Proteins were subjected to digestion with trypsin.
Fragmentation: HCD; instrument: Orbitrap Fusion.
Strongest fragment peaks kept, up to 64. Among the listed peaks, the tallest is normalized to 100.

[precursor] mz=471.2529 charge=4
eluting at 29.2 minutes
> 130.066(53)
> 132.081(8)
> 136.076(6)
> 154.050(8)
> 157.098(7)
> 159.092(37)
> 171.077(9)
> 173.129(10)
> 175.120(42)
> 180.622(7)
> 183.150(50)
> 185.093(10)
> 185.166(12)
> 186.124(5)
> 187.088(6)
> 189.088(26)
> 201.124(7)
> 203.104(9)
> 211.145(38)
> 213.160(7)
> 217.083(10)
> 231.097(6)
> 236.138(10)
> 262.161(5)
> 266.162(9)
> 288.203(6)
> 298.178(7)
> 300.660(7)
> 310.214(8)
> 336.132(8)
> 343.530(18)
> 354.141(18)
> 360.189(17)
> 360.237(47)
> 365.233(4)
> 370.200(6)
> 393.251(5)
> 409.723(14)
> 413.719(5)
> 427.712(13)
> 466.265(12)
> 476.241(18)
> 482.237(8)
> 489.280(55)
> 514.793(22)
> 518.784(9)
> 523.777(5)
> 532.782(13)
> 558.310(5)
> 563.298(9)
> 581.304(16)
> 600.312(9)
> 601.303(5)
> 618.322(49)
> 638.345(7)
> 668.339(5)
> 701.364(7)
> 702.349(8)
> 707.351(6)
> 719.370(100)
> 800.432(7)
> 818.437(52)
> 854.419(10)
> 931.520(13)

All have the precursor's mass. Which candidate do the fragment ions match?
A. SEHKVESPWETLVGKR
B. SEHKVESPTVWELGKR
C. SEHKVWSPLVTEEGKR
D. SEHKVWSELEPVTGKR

Candidate C.

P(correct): 99%
Explained peaks:
157.098  internal SP-CO
159.092  imm. W
173.129  internal VT-CO
175.120  y1
180.622  y3++
183.150  internal PL-CO
185.093  internal SP
185.166  internal LV-CO
186.124  internal GK
189.088  a2
201.124  internal VT
203.104  internal TE-CO
211.145  internal PL
213.160  internal LV
217.083  b2
231.097  internal TE
236.138  y4-H2O++
266.162  internal HK
298.178  internal SPL
300.660  y5-H2O++
310.214  internal PLV
336.132  b3-H2O
343.530  y9+++
354.141  b3
360.189  y6++
360.237  y3
365.233  internal HKV
409.723  y7++
427.712  b7++
466.265  y8++
476.241  b8++
482.237  b4
489.280  y4
514.793  y9++
523.777  b9-H2O++
532.782  b9++
558.310  y10++
563.298  b5-H2O
581.304  b5
600.312  y5-H2O
618.322  y5
701.364  y6-H2O
702.349  y6-NH3
719.370  y6
800.432  y7-H2O
818.437  y7
854.419  b7
931.520  y8